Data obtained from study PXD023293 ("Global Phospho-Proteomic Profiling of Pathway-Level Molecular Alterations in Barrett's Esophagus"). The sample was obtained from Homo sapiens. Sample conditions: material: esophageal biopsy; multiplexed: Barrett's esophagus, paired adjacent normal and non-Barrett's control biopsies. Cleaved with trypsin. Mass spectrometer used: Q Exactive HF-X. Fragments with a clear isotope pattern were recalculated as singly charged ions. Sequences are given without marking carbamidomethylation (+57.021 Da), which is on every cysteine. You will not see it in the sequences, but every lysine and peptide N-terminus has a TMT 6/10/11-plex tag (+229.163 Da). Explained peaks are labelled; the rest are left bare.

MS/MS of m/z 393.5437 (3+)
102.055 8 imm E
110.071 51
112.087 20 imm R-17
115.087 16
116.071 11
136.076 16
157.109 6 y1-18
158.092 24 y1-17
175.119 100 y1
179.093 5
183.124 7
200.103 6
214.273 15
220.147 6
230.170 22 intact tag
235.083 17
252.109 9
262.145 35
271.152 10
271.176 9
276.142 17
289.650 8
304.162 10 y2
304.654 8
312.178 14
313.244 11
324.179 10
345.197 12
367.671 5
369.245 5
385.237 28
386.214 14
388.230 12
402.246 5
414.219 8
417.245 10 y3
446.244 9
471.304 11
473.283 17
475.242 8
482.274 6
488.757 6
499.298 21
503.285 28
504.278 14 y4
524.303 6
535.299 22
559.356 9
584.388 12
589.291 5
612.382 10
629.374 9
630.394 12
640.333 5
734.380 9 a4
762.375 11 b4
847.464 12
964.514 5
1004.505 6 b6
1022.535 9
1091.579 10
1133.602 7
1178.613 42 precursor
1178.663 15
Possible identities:
- RCESLER [95%]
Elemental formula: C44[13C]4H84N15[15N]O16S; Theoretical neutral mass: 1177.6076 Da; Error: +1.4 ppm; Intensity explained: 31%; Cleavages seen: 4 of 6; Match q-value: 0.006; Protein match: V-type proton ATPase 116 kDa subunit a 4 (ATP6V0A4, Q9HBG4); Residues: 57-63; Species: Homo sapiens; Precursor neutral mass: 1177.609 Da; Residues whose order the peaks leave open: R1-E3